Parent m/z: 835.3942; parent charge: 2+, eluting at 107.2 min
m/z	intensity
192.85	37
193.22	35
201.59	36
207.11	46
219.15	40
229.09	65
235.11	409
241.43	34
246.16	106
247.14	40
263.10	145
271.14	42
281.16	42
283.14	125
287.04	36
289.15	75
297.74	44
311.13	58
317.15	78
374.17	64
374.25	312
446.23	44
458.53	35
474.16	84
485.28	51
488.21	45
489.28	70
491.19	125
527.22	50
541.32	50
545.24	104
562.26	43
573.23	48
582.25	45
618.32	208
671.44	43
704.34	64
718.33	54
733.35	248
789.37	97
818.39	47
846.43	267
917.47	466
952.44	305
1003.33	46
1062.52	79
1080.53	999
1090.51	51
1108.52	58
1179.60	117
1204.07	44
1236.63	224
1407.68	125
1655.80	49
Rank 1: DFGNGVYALDEDARK
P(correct): 99%
Could also be: nothing close
Mods: none
Theoretical neutral mass: 1668.7744 Da
Matched intensity: 66%
Backbone bonds with an ion: 10 of 14
Protein's organism: Chlorobaculum tepidum
Measured neutral mass: 1668.774 Da
Fragment matches: y3 (374.25); y4 (489.28); y5 (618.32); y6 (733.35); y7 (846.43); y8 (917.47); y9 (1080.53); y10 (1179.60); y11 (1236.63); y13 (1407.68); y13^2+ (704.34); b2 (263.10); b5 (491.19); y9-H2O (1062.52); b5-NH3 (474.16); b6-NH3 (573.23); a2 (235.11); int. GNG (229.09); int. NGV (271.14)

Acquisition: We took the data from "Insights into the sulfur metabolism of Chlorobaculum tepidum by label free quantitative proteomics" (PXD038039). This one is from Chlorobaculum tepidum TLS. Sample conditions: material: whole cell lysate; time: 40 hours post incubation. Enzyme used for proteolysis: trypsin. For these spectra the fragmentation method was HCD.